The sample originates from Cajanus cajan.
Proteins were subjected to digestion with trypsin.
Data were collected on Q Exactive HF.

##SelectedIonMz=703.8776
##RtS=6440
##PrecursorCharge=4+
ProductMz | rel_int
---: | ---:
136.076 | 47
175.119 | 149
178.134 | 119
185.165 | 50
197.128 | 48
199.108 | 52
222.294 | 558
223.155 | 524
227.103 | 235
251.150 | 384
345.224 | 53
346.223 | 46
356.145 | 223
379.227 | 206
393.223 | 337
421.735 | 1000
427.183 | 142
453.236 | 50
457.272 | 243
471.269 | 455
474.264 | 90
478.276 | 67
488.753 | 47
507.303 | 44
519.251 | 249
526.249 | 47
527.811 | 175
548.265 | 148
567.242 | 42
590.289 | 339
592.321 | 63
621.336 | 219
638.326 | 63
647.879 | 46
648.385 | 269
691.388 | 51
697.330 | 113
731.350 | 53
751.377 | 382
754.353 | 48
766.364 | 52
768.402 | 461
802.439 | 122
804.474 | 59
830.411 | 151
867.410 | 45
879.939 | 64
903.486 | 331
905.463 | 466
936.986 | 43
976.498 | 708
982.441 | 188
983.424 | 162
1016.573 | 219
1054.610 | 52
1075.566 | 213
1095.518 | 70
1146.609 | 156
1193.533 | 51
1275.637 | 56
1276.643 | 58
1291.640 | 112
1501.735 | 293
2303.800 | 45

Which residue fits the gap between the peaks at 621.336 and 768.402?
Spacing 147.066 -> phenylalanine (F), residue mass 147.068.

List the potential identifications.
HILNLGHGVLVGTPEEAVAHFFEVAR
Probability: 99%

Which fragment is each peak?
421.74 [b8^2+], 976.50 [y8], 223.16 [a2], 905.46 [y7], 768.40 [y6], 471.27 [b9^2+], 251.15 [b2], 751.38 [y13^2+], 393.22 [b7^2+], 1501.74 [y13], 648.39 [b6], 227.10 [internal PE], 356.15 [internal PEE], 621.34 [y5], 1075.57 [y9], 527.81 [b10^2+], 1146.61 [y10], 830.41 [y15^2+], 175.12 [y1], 427.18 [internal PEEA], 474.26 [y4], 478.28 [b4], 879.94 [y16^2+], 638.33 [y11^2+], 1276.64 [y11 M+1], 1275.64 [y11], 345.22 [y3], 199.11 [internal TP], 1054.61 [b10], 453.24 [y7^2+], 488.75 [y8^2+], 526.25 [internal PEEAV], 346.22 [b3-18]
Probably mixed in: HLSDPFGNNLLTVIAGSAER, 3+, precursor 704.37. Ions: 519.25 [y5], 590.29 [y6], 697.33 [b6], 754.35 [b7], 802.44 [y8], 903.49 [y9], 982.44 [b9], 1016.57 [y10], 1095.52 [b10]